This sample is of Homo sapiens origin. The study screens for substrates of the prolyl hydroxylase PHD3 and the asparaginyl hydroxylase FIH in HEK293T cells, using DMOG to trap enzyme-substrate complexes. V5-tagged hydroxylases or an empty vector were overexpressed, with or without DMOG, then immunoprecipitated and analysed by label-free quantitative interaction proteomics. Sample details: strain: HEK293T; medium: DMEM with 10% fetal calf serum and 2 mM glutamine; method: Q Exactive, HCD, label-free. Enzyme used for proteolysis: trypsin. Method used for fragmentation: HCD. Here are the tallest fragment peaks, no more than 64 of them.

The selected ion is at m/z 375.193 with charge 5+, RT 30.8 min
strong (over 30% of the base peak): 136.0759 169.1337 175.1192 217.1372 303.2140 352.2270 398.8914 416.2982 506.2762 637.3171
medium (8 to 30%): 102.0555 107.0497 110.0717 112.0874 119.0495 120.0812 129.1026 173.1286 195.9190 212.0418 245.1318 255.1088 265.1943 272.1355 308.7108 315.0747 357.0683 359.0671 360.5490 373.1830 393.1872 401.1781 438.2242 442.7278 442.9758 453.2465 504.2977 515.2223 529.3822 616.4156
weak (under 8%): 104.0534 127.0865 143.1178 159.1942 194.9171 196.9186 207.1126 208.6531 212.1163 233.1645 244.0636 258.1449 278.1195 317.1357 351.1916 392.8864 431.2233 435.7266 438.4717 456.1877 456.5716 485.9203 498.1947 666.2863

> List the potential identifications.
DRENYDRGYSSLLKR (99%)

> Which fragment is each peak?
imm. E at 102.06; imm. R-17 at 112.09; imm. Y at 136.08; y1 at 175.12; y3^2+ at 208.65; b2-17 at 255.11; y4^2+ at 265.19; b2 at 272.14; y2 at 303.21; y5^2+ at 308.71; y6^2+ at 352.23; y9^3+ at 360.55; a3 at 373.18; y10^3+ at 398.89; b3 at 401.18; y3 at 416.30; y11^3+ at 453.25; b4-17 at 498.19; b4 at 515.22; y4 at 529.38; y5 at 616.42